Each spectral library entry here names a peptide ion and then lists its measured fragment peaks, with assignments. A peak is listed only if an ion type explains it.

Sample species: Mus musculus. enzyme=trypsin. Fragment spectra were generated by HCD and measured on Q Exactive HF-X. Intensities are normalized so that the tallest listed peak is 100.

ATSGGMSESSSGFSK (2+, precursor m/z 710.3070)
<peaks>
(104.053, 14) = M immonium
(129.102, 15) = y1-H2O
(145.097, 44) = a2
(155.082, 29) = b2-H2O
(173.092, 37) = b2
(202.082, 27) = internal SGG
(234.145, 26) = y2
(242.114, 25) = b3-H2O
(299.135, 9) = b4-H2O
(333.123, 9) = internal SGGM
(356.156, 8) = b5-H2O
(374.169, 6) = b5
(381.213, 7) = y3
(438.236, 16) = y4
(487.196, 9) = b6-H2O
(505.206, 3) = b6
(523.727, 2) = y10++
(525.267, 16) = y5
(612.299, 20) = y6
(615.259, 10) = y13-H2O++
(699.331, 49) = y7
(810.369, 5) = y8-H2O
(828.373, 30) = y8
(897.391, 8) = y9-H2O
(915.405, 100) = y9
(1028.433, 1) = y10-H2O
(1046.445, 25) = y10
(1085.452, 1) = y11-H2O
(1103.468, 24) = y11
(1160.489, 36) = y12
(1229.513, 5) = y13-H2O
(1247.521, 40) = y13
</peaks>
Certainty: secure